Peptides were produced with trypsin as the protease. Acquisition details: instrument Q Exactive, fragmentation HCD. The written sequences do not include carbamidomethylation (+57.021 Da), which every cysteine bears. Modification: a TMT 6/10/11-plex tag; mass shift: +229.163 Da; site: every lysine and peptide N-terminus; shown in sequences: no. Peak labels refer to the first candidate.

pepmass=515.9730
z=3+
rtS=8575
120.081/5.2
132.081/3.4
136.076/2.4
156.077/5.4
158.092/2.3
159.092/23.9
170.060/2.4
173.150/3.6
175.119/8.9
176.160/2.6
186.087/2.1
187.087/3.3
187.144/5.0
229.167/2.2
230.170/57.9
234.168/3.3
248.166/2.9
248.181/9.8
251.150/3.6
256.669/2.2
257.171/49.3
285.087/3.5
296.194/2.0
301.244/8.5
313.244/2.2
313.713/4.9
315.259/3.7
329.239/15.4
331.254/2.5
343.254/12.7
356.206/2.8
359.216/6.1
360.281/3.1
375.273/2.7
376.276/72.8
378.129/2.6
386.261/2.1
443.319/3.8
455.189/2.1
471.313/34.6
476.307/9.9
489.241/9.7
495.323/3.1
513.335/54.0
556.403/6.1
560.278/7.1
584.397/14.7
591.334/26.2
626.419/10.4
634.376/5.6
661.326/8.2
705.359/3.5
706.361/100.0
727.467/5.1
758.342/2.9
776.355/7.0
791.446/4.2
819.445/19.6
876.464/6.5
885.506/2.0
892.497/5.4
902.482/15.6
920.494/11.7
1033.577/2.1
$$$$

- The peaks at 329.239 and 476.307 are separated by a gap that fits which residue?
  The peaks are 147.068 apart, matching phenylalanine (F) with residue mass 147.068.

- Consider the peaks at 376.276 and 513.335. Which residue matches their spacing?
  Here the gap is 137.059, a match for histidine (H) with its residue mass of 137.059.

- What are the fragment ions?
  706.36 b4, 376.28 y1, 230.17 intact tag, 513.34 y2, 257.17 y2++, 591.33 b3, 819.45 b5, 902.48 b6-H2O, 329.24 b1, 920.49 b6, 626.42 y3, 476.31 b2, 301.24 a1, 892.50 a6, 120.08 imm(F), 727.47 y4, 313.71 y3++, 791.45 a5, 251.15 internal-LH, 495.32 y2-H2O, 378.13 internal-FDD, 1033.58 b7

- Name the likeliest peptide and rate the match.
    VFDDLTLHK (99%)

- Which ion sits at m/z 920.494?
  The peak at m/z 920.494 is the ion b6, which here means the first 6 residues (VFDDLT), charge 1+.

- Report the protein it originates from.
  Keratin, type I cytoskeletal 20 (KRT20, P35900), residues 179 to 187.